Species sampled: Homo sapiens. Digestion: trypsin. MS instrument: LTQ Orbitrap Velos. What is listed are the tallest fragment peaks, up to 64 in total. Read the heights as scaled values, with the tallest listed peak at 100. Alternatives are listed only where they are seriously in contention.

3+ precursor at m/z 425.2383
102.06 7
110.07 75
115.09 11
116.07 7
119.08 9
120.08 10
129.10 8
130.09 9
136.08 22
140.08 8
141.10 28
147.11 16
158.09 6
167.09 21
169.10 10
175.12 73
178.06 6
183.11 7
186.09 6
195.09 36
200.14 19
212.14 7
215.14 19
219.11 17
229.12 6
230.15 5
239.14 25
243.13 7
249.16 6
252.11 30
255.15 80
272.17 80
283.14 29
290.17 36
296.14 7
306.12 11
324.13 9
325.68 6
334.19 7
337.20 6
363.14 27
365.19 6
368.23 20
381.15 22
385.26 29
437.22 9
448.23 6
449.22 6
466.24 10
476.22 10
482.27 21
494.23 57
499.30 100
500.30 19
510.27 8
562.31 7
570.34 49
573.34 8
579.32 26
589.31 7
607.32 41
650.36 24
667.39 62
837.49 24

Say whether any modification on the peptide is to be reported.
Nope.

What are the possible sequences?
LEGHGLPANLPR
Probability correct: 99%

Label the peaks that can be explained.
102.06 is imm E, 110.07 is imm H, 141.10 is int PA-CO, 158.09 is y1-NH3+, 167.09 is int GH-CO, 169.10 is int PA, 175.12 is y1+, 186.09 is int AN, 195.09 is int GH, 215.14 is a2+, 219.11 is b4++, 243.13 is b2+, 252.11 is int GHG, 255.15 is y2-NH3+, 272.17 is y2+, 283.14 is int PAN, 306.12 is int EGH-H2O, 324.13 is int EGH, 325.68 is y6-NH3++, 334.19 is y6++, 368.23 is y3-NH3+, 381.15 is int EGHG, 385.26 is y3+, 437.22 is b4+, 466.24 is a5+, 476.22 is b5-H2O+, 482.27 is y4-NH3+, 494.23 is b5+, 499.30 is y4+, 570.34 is y5+, 579.32 is a6+, 589.31 is b6-H2O+, 607.32 is b6+, 650.36 is y6-NH3+, 667.39 is y6+, 837.49 is y8+

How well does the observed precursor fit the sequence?
Error -0.6 ppm vs. calculated m/z 425.2386.